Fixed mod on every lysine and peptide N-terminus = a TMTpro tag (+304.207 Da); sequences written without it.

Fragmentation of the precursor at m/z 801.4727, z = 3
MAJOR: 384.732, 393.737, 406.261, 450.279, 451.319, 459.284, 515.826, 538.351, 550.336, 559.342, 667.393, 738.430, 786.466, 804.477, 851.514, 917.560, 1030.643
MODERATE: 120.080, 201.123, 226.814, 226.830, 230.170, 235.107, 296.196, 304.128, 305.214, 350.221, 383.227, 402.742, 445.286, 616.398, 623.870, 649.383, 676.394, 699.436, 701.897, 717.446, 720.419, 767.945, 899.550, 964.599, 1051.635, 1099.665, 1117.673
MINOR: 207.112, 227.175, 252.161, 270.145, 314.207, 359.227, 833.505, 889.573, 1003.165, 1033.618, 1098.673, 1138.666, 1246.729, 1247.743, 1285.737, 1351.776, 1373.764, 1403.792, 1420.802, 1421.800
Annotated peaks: {"Imm-F": 120.080, "internal SI": 201.123, "internal SF-28": 207.112, "internal IL": 227.175, "internal SF": 235.107, "internal SIL-18": 296.196, "tag ion": 305.214, "internal SIL": 314.207, "b1": 406.261, "y1": 451.319, "y2": 538.351, "b3": 616.398, "y3-18": 649.383, "y3": 667.393, "b4-18": 699.436, "b4": 717.446, "y4-18": 720.419, "y4": 738.430, "b5-18": 786.466, "b5": 804.477, "y5-18": 833.505, "y5": 851.514, "b6-18": 899.550, "b6": 917.560, "y6": 964.599, "b7": 1030.643, "y7-18": 1033.618, "y7": 1051.635, "b8-18": 1099.665, "b8": 1117.673, "y8": 1138.666, "b9-18": 1246.729, "y9": 1285.737, "b10": 1351.776, "b11-18": 1420.802, "b11-18 isotope": 1421.800}
Ranked matches: {"TPLTSILSFSSLLAESK": "secure"}
Chemical formula: C97[13C]14H186N20[15N]4O33; Explained intensity: 60%; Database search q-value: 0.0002; From protein: histidine kinase (asgA, Q6MI65); Position in protein: 208-224; Protein's organism: Bdellovibrio bacteriovorus; Measured neutral mass: 2401.396 Da; Order not fixed by the main ion series: P2-L3

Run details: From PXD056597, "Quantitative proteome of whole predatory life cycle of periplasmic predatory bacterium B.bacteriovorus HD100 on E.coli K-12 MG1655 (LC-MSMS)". Origin (species): Bdellovibrio bacteriovorus HD100. Sample conditions: strain: HD100 and K-12 MG1655; material: cell pellet; genotype: wild type; medium: Ca/HEPES buffer. The proteins were cleaved with trypsin. Tandem mass spectra were obtained on Orbitrap Fusion Lumos.